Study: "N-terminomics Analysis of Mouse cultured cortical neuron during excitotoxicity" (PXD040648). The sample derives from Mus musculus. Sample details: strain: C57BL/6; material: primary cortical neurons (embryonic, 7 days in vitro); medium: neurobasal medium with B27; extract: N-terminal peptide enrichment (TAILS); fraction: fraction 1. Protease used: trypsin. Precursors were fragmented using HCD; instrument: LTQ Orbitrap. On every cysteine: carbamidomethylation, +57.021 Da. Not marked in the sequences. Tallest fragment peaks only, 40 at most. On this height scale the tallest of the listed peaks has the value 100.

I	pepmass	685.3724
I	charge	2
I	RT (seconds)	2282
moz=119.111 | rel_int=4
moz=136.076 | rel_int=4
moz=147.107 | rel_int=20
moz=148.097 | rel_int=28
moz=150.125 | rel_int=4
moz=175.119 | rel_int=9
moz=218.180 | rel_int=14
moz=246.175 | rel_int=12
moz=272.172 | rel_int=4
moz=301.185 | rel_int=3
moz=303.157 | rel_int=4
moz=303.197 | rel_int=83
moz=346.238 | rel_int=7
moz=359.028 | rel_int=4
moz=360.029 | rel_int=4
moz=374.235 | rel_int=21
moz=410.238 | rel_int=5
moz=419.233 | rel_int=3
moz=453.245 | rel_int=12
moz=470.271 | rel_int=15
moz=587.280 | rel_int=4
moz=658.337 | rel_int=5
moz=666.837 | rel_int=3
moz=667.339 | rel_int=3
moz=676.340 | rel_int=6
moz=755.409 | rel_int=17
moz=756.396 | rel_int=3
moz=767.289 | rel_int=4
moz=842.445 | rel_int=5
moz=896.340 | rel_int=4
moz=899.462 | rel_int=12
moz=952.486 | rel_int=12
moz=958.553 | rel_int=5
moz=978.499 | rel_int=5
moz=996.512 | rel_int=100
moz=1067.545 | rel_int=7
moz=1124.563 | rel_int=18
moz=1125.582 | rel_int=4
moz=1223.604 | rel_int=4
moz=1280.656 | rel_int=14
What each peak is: {"119.111": "a2", "147.107": "b2", "175.119": "y1", "218.180": "a3", "246.175": "b3", "303.197": "b4", "346.238": "a5", "374.235": "b5", "453.245": "y4-NH3", "470.271": "y4", "755.409": "y7", "842.445": "y8", "899.462": "y9", "978.499": "y10-H2O", "996.512": "y10", "1067.545": "y11", "1124.563": "y12", "1280.656": "y14"}
Putative IDs:
- [+32.0564]-GGVGAPGSPSTPPTR (good, 90%)
PTMs: a deuterated dimethyl label on the N-terminus; Molecular formula: C58H92[2H]4N18O20; Theoretical neutral mass: 1368.7299 Da; Protein's organism: Mus musculus; Observed mass: 1368.730 Da